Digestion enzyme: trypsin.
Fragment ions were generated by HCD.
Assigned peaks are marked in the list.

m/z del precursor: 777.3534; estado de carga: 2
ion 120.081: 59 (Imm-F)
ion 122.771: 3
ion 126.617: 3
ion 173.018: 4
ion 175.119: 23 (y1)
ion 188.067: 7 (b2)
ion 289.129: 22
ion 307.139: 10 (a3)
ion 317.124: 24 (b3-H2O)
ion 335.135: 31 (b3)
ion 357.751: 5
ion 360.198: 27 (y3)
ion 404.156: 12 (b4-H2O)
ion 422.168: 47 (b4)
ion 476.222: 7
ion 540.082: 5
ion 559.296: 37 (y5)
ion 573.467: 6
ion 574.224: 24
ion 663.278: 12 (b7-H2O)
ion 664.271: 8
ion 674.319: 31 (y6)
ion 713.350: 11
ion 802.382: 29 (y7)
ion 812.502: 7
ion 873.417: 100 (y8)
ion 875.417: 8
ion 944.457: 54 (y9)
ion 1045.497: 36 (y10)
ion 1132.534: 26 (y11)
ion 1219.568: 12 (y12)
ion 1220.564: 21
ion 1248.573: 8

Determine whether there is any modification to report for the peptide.
Yes - carbamylation on the N-terminus.

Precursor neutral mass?
1552.692 Da, from (m/z − 1.00728) × 2.

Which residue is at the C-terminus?
Arginine (R).

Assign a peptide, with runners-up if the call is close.
[Carbamyl]-GSFSSTAAQDAQGQR
Est. probability: 99%
Other contenders: n/a

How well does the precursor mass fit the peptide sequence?
Calculated m/z 777.3506 implies an error of +3.6 ppm.

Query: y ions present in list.
y1, y3, y5, y6, y7, y8, y9, y10, y11 and y12.

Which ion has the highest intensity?
m/z 873.417 represents y8, namely the last 8 residues (AQDAQGQR), charge 1+.

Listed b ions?
b2, b3 and b4.